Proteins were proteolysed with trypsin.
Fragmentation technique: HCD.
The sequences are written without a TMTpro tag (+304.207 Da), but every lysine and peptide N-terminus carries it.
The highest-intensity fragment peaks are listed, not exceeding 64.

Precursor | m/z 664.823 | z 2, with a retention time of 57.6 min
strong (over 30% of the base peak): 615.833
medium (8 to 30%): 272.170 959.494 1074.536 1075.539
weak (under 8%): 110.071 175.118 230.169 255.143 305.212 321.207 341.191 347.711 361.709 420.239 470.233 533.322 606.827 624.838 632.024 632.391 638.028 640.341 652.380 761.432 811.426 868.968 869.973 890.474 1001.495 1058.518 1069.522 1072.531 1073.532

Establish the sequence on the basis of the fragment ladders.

With m/z 664.823 and charge 2+, the precursor has a neutral mass of 1327.631 Da.

b series, reading in from the N-terminus, initial value a proton (1.007):
b1 420.239: +419.232 = D with the terminal +304.21
b2 533.322: +113.083 = L/I
b3 632.391: +99.069 = V
b4 761.432: +129.041 = E
b5 890.474: +129.042 = E
From the end of the b ladder to the whole peptide (MH+, less water): 420.15 = an open gap

Partial sequence: DLVEE(420.15 Da). Any L could be I.

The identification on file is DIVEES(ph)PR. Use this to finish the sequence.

The gap of 420.15 is S(ph)PR, calculated 420.152.
Its calculated mass is 1327.635 Da, and the precursor gives 1327.631.

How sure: 0.99
Peaks accounted for: y1+ 175.118; y2-NH3+ 255.143; y2+ 272.170; whole tag 305.212; y3-H3PO4+ 341.191; b1+ 420.239; y4-H3PO4+ 470.233; b2+ 533.322; precursor-H3PO4++ 615.833; b3+ 632.391; b4+ 761.432; y7-H3PO4+ 811.426; b5+ 890.474; b6-H3PO4+ 959.494